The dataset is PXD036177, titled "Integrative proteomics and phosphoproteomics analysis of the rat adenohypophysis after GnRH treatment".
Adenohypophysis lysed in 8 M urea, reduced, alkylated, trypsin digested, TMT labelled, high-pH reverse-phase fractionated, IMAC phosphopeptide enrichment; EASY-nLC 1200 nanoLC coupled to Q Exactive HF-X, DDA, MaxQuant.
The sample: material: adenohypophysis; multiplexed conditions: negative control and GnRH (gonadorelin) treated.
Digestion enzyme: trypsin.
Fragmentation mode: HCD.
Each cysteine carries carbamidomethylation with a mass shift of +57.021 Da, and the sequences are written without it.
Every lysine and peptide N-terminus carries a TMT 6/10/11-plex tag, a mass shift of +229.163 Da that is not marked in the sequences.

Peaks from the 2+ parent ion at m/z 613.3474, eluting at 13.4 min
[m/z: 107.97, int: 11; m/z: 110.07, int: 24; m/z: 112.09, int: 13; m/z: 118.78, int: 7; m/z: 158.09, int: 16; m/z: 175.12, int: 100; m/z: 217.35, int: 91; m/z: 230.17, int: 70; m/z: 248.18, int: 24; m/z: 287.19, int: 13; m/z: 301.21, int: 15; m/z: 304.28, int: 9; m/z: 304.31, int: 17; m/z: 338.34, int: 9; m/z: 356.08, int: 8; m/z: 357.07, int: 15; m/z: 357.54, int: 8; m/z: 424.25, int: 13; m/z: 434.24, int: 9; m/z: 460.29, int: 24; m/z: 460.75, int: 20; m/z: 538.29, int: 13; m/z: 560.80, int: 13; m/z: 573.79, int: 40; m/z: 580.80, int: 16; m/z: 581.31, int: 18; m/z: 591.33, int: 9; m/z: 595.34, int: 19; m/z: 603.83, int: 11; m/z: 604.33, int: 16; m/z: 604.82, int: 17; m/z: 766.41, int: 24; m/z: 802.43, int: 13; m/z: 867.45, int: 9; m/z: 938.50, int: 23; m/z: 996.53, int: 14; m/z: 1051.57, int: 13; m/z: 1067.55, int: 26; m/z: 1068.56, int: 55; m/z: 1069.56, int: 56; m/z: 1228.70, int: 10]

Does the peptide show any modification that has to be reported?
None.

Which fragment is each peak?
y1: 175.12
y4: 460.29
y7: 802.43
b1: 287.19
b2: 424.25
b3: 538.29
b5: 766.41
b6: 867.45
b6++: 434.24
b7: 938.50
b8: 1051.57
y1-NH3: 158.09
b7-H2O++: 460.75
parent-H2O++: 604.33
parent-NH3++: 604.82
immonium H: 110.07
immonium R-NH3: 112.09
intact tag: 230.17

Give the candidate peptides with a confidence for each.
GHNVETALR (99%)